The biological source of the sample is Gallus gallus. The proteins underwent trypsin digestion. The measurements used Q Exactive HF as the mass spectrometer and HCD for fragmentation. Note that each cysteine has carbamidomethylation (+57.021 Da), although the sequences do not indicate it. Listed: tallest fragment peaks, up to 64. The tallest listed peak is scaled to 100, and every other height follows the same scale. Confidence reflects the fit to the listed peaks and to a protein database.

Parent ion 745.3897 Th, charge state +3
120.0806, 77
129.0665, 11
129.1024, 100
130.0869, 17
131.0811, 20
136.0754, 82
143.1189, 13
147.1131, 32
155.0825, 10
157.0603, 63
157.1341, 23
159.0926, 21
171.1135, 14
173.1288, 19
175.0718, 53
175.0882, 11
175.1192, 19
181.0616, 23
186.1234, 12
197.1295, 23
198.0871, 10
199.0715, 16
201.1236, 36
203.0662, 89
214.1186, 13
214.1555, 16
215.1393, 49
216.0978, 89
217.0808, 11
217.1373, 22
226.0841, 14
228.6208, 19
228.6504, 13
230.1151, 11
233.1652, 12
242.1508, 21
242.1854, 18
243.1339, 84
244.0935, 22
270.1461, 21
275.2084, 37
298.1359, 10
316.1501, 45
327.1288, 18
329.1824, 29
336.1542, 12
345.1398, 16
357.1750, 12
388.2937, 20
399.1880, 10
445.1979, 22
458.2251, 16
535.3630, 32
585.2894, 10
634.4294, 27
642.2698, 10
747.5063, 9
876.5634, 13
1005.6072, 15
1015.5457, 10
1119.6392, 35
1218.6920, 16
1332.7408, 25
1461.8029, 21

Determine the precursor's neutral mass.
2233.147 Da, calculated as (m/z − 1.00728) × 3.

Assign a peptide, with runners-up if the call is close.
SDLESQIENVNEEIVFLKK
Match confidence: 99%

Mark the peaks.
120.0806 [immonium F]; 129.1024 [y1-H2O]; 130.0869 [y1-NH3]; 147.1131 [y1]; 175.0718 [a2]; 203.0662 [b2]; 275.2084 [y2]; 298.1359 [b3-H2O]; 316.1501 [b3]; 327.1288 [int(ESQ-H2O)]; 329.1824 [int(SQI)]; 345.1398 [int(ESQ)]; 357.1750 [int(IEN)]; 388.2937 [y3]; 445.1979 [b4]; 458.2251 [int(LESQ)]; 535.3630 [y4]; 634.4294 [y5]; 642.2698 [b6-H2O]; 747.5063 [y6]; 876.5634 [y7]; 1005.6072 [y8]; 1119.6392 [y9]; 1218.6920 [y10]; 1332.7408 [y11]; 1461.8029 [y12]

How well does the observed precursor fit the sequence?
The m/z should be 745.3899 in theory, so the error is -0.2 ppm.

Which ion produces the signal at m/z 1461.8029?
The signal at m/z 1461.8029 is annotated y12: the last 12 residues (ENVNEEIVFLKK), charge 1+.

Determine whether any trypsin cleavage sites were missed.
The chain stayed uncut after K18, which makes 1.